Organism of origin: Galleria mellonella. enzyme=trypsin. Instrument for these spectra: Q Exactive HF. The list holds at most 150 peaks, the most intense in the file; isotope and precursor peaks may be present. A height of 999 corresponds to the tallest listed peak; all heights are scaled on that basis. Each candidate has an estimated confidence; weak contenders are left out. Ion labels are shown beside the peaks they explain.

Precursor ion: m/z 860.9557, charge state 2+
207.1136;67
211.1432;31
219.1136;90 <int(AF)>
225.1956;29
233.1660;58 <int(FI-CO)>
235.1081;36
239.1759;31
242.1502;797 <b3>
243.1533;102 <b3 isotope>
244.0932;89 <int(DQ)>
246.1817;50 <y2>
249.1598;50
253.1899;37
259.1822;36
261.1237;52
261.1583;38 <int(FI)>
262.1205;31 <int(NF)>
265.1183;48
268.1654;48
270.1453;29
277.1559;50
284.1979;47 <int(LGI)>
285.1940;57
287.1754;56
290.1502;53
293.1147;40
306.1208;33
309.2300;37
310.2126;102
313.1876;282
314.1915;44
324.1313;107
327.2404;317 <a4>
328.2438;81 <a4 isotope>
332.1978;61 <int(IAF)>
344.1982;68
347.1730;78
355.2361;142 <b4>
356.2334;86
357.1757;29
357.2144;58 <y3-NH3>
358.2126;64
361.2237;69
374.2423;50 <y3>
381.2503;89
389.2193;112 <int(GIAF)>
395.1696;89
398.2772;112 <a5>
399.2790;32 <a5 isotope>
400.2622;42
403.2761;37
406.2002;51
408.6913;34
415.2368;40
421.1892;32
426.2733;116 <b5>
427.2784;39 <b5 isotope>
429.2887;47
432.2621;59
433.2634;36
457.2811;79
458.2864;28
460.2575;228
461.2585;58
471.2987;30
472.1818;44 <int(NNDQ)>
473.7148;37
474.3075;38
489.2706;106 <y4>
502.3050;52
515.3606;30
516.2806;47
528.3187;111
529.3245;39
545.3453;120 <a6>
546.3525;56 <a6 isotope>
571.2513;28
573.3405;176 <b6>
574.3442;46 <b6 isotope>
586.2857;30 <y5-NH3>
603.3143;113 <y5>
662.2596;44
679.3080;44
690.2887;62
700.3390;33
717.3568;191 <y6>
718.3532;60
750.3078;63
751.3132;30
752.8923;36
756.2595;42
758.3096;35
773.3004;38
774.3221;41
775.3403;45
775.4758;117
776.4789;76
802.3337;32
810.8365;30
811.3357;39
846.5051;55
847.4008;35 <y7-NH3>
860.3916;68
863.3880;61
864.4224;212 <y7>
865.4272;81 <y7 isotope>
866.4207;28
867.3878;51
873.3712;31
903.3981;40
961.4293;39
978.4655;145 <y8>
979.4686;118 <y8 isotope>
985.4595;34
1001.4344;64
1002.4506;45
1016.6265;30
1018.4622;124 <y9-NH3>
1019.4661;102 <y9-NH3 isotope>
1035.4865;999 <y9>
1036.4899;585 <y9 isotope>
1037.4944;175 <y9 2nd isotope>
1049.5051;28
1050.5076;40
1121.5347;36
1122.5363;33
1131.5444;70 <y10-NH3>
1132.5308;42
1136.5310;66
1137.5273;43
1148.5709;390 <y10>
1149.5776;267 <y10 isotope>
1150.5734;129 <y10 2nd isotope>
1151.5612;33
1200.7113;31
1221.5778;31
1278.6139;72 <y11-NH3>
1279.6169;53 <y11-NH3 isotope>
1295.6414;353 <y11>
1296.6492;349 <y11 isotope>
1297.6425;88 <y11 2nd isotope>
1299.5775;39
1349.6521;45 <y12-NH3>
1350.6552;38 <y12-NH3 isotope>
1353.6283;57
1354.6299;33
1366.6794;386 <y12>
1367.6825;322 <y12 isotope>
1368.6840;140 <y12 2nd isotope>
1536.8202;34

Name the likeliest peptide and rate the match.
ALGIAFIGNFNNDQVK [high]

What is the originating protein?
Peptidoglycan-recognition protein (LOC113519541, A0ABM3MX55), residues 116 to 131 (not unique: other genes encoding it, 1).

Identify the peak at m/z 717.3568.
The identity of the m/z 717.3568 peak is y6: the last 6 residues (NNDQVK), charge 1+.

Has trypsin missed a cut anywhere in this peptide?
None.

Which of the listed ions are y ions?
y2, y3, y4, y5, y6, y7, y8, y9, y10, y11 and y12.